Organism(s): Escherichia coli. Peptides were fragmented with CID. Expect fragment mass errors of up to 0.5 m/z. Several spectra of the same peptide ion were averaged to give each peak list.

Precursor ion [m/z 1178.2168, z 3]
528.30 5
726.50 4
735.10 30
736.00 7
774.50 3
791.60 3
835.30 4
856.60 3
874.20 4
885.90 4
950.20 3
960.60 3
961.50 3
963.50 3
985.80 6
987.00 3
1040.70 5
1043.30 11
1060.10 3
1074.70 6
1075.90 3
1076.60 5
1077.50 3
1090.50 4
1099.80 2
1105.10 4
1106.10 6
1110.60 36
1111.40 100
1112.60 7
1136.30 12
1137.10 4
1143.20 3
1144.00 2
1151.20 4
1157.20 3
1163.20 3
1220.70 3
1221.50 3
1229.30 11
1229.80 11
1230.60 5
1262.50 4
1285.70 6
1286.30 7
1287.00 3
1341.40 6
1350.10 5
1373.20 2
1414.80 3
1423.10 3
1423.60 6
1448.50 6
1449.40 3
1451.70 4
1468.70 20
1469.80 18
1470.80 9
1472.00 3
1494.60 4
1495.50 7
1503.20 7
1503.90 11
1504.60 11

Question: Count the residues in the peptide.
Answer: The peptide is 31 residues long.

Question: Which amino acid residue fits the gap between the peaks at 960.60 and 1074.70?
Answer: Gap: 114.10 | Match: asparagine (N) | Residue mass: 114.04

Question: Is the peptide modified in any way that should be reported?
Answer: Yes, modified as follows: carbamidomethylation on C6 and oxidation on M7.

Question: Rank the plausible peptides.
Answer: SDPDLC(+57.02)M(+15.99)QLDAWDAETSIPALLNGEHSVLYR
Reliability: 0.99

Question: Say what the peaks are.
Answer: b5 (528.30) | y13(2+) (735.10) | y6 (774.50) | b7 (835.30) | y17(2+) (950.20) | y8 (960.60) | b8 (963.50) | y18(2+) (985.80) | y19(2+) (1043.30) | y9 (1074.70) | b9 (1076.60) | b9 M+1 (1077.50) | y20(2+) (1136.30) | y22(2+) (1229.30) | b11 (1262.50) | y23(2+) (1285.70) | y13 (1468.70) | y13 M+1 (1469.80) | y26(2+) (1503.20)

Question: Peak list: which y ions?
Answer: y6, y8, y9, y13, y17, y18, y19, y20, y22, y23 and y26.

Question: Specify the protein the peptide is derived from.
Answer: Uncharacterized protein YebV (yebV, P64503), residues 33 to 63.

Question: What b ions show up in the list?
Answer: b5, b7, b8, b9 and b11.